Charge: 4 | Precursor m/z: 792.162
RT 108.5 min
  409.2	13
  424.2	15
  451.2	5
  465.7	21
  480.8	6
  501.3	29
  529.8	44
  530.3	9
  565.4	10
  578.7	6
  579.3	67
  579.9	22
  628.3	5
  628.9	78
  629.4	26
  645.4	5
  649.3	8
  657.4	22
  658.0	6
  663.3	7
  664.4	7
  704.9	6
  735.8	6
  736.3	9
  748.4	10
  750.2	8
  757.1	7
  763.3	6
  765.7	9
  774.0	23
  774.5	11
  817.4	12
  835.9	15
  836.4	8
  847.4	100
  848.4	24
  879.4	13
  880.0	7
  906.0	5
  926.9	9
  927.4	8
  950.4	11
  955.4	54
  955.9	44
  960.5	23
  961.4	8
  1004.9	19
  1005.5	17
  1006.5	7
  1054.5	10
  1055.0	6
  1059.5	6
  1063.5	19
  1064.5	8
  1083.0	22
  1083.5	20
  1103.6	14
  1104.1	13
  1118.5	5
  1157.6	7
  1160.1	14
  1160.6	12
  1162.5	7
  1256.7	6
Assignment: (+304.21)-IAAADALAGVVGDELSADYVIPSPFDER
Estimated confidence: firm
Modifications: a TMTpro tag on the N-terminus
Explained intensity: 58%
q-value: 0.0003
Protein match: NAD-dependent malic enzyme (KY5_5403, A0A291QFD9)
Protein's organism: Streptomyces formicae
Peak assignments:
663.3,y5
750.2,y6
847.4,y7
424.2,y7^2
960.5,y8
480.8,y8^2
1059.5,y9
704.9,y12^2
748.4,y13^2
926.9,y16^2
955.4,y17^2
1004.9,y18^2
1083.0,y20^2
1118.5,y21^2
817.4,b6
529.8,b9^2
1157.6,b10
579.3,b10^2
1256.7,b11
628.9,b11^2
835.9,b15^2
879.4,b16^2
1103.6,b20^2
1160.1,b21^2
645.4,y5-H2O
906.0,b17-H2O^2
1054.5,y19^2 or b19^2
848.4,y7 isotope
961.4,y8 isotope

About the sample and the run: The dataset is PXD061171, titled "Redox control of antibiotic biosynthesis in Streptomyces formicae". Sample species: Streptomyces formicae. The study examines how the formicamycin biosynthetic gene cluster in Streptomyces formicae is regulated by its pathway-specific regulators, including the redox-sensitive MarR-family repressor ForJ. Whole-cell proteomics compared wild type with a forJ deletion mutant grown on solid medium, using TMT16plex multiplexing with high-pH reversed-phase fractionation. Experimental condition: material: whole-cell biomass; medium: SFM agar; time: 5 days growth. The peptides come from proteins digested with trypsin. Fragmentation by CID; spectra measured on Orbitrap Eclipse. Fragment masses are of low resolution, good to about 0.5 m/z.